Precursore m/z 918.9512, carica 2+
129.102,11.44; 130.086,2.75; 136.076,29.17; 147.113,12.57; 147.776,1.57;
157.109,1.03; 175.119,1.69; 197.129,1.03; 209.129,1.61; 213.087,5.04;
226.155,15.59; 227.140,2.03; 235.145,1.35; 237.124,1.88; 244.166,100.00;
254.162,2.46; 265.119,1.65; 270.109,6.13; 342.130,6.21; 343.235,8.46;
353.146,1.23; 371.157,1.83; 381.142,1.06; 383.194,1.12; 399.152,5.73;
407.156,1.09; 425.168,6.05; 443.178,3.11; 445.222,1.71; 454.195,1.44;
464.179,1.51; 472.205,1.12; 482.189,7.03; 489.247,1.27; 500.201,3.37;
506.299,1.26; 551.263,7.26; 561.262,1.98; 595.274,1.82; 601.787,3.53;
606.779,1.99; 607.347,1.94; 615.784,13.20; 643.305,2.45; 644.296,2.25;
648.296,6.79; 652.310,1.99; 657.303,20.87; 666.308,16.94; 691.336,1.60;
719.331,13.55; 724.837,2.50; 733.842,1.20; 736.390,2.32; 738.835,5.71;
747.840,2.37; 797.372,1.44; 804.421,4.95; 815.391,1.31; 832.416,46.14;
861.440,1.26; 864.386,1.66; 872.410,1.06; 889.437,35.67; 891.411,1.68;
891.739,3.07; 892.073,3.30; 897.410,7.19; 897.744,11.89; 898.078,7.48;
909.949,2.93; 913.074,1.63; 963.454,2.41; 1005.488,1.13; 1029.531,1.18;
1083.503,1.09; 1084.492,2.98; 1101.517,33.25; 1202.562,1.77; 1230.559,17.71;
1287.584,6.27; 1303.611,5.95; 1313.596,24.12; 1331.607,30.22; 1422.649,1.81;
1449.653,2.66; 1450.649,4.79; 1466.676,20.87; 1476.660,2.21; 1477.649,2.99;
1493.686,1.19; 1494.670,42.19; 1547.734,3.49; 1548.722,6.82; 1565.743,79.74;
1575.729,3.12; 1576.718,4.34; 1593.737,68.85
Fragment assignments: none made
Putative IDs: no reliable match
Precursor neutral mass: 1835.888 Da

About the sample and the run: Derived from Borreliella burgdorferi. The sample: run type: fraction series; strain: B31-5A4; extract: total proteome, high pH reversed-phase fractionation; fraction: fraction 4.